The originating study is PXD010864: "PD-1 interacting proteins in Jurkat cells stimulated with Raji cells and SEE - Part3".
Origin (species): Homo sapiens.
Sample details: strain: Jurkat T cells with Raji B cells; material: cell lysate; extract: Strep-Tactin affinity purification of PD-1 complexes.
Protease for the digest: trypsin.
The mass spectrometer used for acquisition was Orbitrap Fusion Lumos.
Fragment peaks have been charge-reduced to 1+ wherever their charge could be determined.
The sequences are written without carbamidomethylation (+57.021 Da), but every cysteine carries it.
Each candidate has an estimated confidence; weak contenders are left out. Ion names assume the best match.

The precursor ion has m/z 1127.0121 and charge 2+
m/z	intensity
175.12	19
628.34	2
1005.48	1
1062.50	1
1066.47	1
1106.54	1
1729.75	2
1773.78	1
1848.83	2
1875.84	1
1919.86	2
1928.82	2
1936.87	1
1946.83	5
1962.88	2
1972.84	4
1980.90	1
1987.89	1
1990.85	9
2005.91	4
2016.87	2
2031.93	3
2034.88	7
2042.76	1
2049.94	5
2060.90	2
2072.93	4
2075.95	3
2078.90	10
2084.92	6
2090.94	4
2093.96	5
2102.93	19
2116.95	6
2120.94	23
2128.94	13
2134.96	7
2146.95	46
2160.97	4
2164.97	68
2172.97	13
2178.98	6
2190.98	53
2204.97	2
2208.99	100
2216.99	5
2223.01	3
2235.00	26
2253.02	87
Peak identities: no ion series assigned
Potential peptides: unknown